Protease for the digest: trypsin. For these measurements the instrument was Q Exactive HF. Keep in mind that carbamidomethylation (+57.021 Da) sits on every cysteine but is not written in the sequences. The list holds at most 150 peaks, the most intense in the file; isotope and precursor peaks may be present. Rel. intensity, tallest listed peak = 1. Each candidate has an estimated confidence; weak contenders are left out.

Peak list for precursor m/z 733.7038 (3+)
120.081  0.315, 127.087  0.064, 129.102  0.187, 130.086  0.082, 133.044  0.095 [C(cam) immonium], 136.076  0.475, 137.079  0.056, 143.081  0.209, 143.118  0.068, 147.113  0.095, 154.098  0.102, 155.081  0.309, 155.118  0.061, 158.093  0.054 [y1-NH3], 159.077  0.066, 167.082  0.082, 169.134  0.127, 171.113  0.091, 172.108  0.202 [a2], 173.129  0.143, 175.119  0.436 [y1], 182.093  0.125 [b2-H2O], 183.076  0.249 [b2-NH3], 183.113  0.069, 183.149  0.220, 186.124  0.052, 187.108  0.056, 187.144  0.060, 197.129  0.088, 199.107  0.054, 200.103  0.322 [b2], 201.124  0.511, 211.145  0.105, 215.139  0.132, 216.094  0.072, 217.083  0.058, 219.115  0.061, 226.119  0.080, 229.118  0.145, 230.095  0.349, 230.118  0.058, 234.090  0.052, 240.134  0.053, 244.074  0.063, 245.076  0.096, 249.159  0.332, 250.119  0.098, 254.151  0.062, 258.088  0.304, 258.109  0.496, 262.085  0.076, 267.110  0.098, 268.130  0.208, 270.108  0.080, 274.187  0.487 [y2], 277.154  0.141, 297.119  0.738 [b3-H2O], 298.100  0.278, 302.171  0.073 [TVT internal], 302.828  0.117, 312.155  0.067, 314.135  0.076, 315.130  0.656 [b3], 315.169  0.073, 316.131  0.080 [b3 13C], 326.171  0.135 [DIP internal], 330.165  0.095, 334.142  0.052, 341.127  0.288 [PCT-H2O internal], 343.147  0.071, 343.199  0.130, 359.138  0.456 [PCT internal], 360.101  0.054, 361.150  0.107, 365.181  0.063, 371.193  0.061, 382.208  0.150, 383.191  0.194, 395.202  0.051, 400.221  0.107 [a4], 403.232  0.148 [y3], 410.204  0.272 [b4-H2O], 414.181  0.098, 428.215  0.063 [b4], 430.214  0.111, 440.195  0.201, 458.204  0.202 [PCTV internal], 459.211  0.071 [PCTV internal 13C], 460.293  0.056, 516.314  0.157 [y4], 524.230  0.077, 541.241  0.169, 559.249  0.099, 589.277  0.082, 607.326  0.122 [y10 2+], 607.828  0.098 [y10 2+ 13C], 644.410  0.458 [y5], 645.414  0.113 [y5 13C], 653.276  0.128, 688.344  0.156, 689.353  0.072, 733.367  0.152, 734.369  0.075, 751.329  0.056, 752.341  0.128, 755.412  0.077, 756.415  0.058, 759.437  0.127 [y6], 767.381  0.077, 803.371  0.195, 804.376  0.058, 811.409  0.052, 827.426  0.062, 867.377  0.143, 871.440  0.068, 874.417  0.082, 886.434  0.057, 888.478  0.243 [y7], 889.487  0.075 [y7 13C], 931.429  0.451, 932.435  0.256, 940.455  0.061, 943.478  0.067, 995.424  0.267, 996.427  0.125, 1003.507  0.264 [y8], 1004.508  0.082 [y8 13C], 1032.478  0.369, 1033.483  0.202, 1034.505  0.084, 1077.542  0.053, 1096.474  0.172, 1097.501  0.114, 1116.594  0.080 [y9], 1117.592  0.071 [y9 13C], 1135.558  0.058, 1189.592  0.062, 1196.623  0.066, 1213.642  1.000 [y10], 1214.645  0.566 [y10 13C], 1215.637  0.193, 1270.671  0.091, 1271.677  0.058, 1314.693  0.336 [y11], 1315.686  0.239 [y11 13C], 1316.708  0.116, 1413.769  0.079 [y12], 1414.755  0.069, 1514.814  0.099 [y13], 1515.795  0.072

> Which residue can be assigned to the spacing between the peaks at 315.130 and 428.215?
gap=113.085; residue=leucine or isoleucine (L/I); residue mass=113.084

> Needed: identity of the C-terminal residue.
That is arginine (R).

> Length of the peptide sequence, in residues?
19 residues in total.

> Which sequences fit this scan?
QADIPCTVTPLDEDKIEVR
Estimated confidence: 99%
Not ruled out: none
Probably co-isolated: AADLTGADVEAM[Oxidation]MR/2 at m/z 733.83, with b2 143.081, b3 258.109, b4 371.193, y4 524.230, y5 653.276, y6 752.341, y7 867.377, y9 995.424, y10 1096.474